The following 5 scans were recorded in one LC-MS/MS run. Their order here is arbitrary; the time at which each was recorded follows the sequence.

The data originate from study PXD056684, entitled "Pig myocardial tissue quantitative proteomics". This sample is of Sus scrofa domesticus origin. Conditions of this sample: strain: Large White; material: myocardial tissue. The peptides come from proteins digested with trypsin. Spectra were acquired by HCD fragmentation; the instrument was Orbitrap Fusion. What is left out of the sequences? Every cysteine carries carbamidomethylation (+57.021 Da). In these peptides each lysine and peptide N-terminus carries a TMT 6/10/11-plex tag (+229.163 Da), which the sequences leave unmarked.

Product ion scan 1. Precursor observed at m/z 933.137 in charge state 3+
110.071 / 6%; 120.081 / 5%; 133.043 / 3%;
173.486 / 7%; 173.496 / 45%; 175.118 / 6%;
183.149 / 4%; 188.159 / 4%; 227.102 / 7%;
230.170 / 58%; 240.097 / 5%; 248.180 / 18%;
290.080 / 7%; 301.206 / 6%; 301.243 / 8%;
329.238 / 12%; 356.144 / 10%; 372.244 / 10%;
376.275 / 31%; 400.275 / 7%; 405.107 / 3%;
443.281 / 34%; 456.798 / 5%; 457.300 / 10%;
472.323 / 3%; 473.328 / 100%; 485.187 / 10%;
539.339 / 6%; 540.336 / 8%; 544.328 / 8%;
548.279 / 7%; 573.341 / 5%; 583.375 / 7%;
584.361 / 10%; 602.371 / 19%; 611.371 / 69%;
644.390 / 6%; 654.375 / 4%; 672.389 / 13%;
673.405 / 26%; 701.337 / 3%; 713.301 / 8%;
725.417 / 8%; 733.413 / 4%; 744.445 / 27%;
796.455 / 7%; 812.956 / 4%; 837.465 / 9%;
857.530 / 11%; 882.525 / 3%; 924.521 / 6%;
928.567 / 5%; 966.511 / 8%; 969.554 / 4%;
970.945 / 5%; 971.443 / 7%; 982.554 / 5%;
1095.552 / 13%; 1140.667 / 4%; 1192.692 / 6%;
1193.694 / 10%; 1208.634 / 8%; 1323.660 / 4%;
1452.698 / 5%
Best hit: AAAPAPEEELDECEQALAAEPK
Confidence: 0.99
Assignments: 473.33 -> y2, 611.37 -> b5, 230.17 -> whole tag, 443.28 -> b3, 376.28 -> y1, 744.45 -> y5, 673.41 -> y4, 602.37 -> y3, 1095.55 -> b9, 857.53 -> y6, 356.14 -> internal-PEE, 372.24 -> b2, 584.36 -> y3-H2O, 485.19 -> internal-PEEE, 837.47 -> b7, 966.51 -> b8, 540.34 -> b4, 713.30 -> internal-PEEELD, 1208.63 -> b10, 583.38 -> a5, 227.10 -> internal-PE, 290.08 -> internal-EC, 301.21 -> b1, 928.57 -> y7, 1452.70 -> b12, 1323.66 -> b11, 133.04 -> immonium C(cam), 405.11 -> internal-DEC
Looks chimeric with: VAGSQPISVAWYK/2 at m/z 932.54, with 400.28 -> b2, 457.30 -> b3, 539.34 -> y2, 544.33 -> b4, 672.39 -> b5, 725.42 -> y3, 796.46 -> y4, 882.53 -> b7, 969.55 -> b8, 982.55 -> y6, 1192.69 -> y8
RT (min): 140.8

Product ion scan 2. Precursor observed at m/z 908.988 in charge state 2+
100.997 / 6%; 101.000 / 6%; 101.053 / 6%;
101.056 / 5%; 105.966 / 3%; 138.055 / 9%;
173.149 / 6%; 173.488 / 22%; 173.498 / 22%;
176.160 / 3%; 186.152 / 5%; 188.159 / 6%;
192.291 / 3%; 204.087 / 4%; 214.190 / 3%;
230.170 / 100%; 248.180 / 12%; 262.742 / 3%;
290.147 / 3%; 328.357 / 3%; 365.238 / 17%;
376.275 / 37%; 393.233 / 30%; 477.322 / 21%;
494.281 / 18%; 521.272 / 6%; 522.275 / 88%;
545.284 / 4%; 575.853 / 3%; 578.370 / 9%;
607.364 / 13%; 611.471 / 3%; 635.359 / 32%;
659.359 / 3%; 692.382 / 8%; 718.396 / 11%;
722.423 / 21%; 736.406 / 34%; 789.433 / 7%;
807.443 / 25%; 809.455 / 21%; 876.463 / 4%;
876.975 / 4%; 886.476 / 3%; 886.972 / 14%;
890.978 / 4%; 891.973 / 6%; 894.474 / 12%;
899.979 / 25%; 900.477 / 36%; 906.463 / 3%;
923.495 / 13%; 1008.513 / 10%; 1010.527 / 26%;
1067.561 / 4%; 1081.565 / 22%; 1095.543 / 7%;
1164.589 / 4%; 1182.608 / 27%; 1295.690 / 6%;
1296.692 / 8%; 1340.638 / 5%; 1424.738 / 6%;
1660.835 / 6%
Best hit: YEITASNSSGTTK
Confidence: 0.99
Assignments: 230.17 -> whole tag, 522.28 -> b2, 376.28 -> y1, 900.48 -> precursor-NH3 2+, 736.41 -> b4, 635.36 -> b3, 393.23 -> b1, 1182.61 -> y10, 1010.53 -> y8, 899.98 -> precursor-H2O 2+, 807.44 -> b5, 1081.57 -> y9, 477.32 -> y2, 809.46 -> y6, 722.42 -> y5, 494.28 -> a2, 365.24 -> a1, 607.36 -> a3, 923.50 -> y7, 894.47 -> b6, 718.40 -> b4-H2O, 1008.51 -> b7, 578.37 -> y3, 1296.69 -> y11 isotope, 1095.54 -> b8, 789.43 -> b5-H2O, 1295.69 -> y11, 1424.74 -> y12, 1340.64 -> b11, 1067.56 -> a8, 876.46 -> b6-H2O, 906.46 -> y7-NH3
RT (min): 50.1

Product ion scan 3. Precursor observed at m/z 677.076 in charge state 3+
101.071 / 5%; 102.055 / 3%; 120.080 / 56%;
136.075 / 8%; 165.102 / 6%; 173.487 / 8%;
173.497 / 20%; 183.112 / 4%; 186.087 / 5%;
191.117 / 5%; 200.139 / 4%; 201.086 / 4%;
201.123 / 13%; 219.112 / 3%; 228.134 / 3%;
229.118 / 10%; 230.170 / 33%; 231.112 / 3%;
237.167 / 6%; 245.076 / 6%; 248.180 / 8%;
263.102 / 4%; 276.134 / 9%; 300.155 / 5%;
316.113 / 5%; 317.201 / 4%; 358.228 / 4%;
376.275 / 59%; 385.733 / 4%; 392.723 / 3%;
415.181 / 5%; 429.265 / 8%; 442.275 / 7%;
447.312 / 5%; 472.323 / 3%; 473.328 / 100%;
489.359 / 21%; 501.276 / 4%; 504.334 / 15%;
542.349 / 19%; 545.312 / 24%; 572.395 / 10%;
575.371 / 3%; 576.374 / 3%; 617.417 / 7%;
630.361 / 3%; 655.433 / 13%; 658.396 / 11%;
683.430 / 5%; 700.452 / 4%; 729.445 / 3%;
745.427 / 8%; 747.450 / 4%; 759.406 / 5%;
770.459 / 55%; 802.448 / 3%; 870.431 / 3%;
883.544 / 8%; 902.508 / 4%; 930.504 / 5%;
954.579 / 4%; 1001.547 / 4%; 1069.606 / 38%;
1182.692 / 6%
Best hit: QALLDLADLFQVPK
Confidence: 0.99
Assignments: 473.33 -> y2, 376.28 -> y1, 120.08 -> immonium F, 770.46 -> b5, 1069.61 -> b8, 230.17 -> whole tag, 542.35 -> b3, 655.43 -> b4, 201.12 -> internal-LD-CO, 229.12 -> internal-LD, 572.40 -> y3, 276.13 -> internal-FQ, 883.54 -> b6, 429.27 -> b2, 237.17 -> y2 2+, 1182.69 -> b9, 300.16 -> internal-DLA, 415.18 -> internal-DLAD, 683.43 -> y4-NH3, 101.07 -> immonium Q, 954.58 -> b7, 358.23 -> b1, 700.45 -> y4, 200.14 -> internal-QV-CO, 228.13 -> internal-QV
Looks chimeric with: SLDLSGQAFDEAFAEFQQLK/4 at m/z 676.36, with 489.36 -> y2, 545.31 -> b3, 617.42 -> y3, 658.40 -> b4, 745.43 -> b5, 802.45 -> b6, 930.50 -> b7, 1001.55 -> b8
RT (min): 308.5

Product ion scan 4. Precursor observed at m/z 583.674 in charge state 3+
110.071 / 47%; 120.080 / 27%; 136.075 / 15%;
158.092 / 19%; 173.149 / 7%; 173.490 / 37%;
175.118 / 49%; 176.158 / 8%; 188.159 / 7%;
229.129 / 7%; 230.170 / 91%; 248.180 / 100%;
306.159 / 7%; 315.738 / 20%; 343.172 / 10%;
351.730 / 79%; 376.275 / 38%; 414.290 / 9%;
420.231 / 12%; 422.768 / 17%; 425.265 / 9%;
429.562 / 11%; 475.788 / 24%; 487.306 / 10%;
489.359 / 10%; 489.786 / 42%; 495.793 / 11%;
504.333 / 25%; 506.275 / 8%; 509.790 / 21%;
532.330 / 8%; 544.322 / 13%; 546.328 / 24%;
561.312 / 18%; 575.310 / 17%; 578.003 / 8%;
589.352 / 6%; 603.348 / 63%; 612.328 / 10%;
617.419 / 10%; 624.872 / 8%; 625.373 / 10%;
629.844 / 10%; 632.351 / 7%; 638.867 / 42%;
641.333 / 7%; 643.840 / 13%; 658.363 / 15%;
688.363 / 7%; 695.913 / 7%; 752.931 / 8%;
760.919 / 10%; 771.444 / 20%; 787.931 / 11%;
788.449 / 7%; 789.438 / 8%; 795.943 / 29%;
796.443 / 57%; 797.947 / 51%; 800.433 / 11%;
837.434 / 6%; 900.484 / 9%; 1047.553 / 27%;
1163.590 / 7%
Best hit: KDFELNALNAR
Confidence: 0.99
Assignments: 230.17 -> whole tag, 351.73 -> b2 2+, 603.35 -> b6 2+, 175.12 -> y1, 489.79 -> b4 2+, 638.87 -> b7 2+, 1047.55 -> y9, 120.08 -> immonium F, 546.33 -> b5 2+, 771.44 -> y7, 158.09 -> y1-NH3, 658.36 -> y6, 544.32 -> y5, 343.17 -> y3-NH3, 425.27 -> b3 2+, 900.48 -> y8, 578.00 -> precursor-NH3 3+, 641.33 -> y6-NH3, 229.13 -> y2-NH3
RT (min): 84.3

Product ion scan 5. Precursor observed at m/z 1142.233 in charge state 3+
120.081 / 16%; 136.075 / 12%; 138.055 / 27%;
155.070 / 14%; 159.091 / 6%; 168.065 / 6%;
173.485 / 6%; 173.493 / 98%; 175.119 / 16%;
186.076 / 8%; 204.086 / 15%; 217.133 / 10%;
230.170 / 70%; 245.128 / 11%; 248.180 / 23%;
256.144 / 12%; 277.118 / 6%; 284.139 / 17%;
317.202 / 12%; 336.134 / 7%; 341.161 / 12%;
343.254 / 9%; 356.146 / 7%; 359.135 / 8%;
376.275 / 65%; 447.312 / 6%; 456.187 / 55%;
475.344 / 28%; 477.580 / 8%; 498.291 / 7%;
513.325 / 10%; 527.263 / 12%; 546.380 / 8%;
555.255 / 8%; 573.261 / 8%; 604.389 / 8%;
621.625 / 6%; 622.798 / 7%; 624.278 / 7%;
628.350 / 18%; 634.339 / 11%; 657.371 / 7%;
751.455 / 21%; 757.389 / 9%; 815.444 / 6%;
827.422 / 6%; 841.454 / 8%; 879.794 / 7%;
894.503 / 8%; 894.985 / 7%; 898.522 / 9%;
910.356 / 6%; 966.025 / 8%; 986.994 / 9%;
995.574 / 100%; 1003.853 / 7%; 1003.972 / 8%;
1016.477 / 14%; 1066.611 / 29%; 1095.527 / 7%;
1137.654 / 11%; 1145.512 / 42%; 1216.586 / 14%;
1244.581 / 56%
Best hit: SPVDESGDEVPWGDVSVESSAAPFFEVK
Confidence: 0.99
Assignments: 995.57 -> y6, 230.17 -> whole tag, 376.28 -> y1, 1244.58 -> b10, 456.19 -> internal-PWGD, 1145.51 -> b9, 1066.61 -> y7, 475.34 -> y2, 751.46 -> y4, 628.35 -> b4, 284.14 -> internal-PW, 120.08 -> immonium F, 1016.48 -> b8, 1216.59 -> a10, 341.16 -> internal-PWG, 317.20 -> b1, 256.14 -> internal-PW-CO, 1137.65 -> y8, 245.13 -> internal-PF, 217.13 -> internal-PF-CO, 513.33 -> b3, 757.39 -> b5, 898.52 -> y5, 604.39 -> y3, 359.14 -> internal-WGD, 555.26 -> internal-PWGDV, 498.29 -> y6 2+, 159.09 -> immonium W, 277.12 -> internal-FE
RT (min): 268.2